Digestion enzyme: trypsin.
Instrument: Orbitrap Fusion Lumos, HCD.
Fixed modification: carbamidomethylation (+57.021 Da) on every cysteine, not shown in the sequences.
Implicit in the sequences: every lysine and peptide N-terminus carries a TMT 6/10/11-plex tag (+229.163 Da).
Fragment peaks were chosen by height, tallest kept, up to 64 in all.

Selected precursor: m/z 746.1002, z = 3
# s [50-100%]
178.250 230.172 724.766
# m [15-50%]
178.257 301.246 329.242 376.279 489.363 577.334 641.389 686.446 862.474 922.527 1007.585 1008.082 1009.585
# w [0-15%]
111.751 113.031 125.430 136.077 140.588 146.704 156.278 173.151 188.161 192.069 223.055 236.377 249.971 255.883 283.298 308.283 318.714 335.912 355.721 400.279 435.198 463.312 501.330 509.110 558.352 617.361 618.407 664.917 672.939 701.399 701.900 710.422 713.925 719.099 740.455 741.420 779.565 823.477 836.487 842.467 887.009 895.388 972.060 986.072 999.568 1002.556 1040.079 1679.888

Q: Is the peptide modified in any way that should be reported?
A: Yes, this peptide carries oxidation on M5.

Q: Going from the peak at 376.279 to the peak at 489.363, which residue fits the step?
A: With a residue mass of 113.084, leucine or isoleucine (L/I) matches the gap of 113.084.

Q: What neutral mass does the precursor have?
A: 2235.279 Da, obtained as 3 × (m/z − 1.00728).

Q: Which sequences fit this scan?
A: VATGM[Oxidation]VVTTIRDEEIK
ID confidence: very strong, 99%

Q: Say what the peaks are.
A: whole tag = 230.17, a1 = 301.25, b1 = 329.24, y1 = 376.28, b2 = 400.28, y2 = 489.36, b3 = 501.33, b4 = 558.35, y3 = 618.41, b5-CH4SO = 641.39, p-CH4SO+++ = 724.77, b6-CH4SO = 740.46, y5 = 862.47

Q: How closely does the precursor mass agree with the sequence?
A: m/z calculated: 746.0923. Resulting error: +10.6 ppm.

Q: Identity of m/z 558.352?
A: mz=558.352; ion=b4; description=the first 4 residues (VATG), charge 1+

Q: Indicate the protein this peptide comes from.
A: Methyl-accepting chemotaxis sensory transducer (Dhaf_4516, B8FWL9), residues 106 to 121.

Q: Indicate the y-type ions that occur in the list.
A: y1, y2, y3 and y5.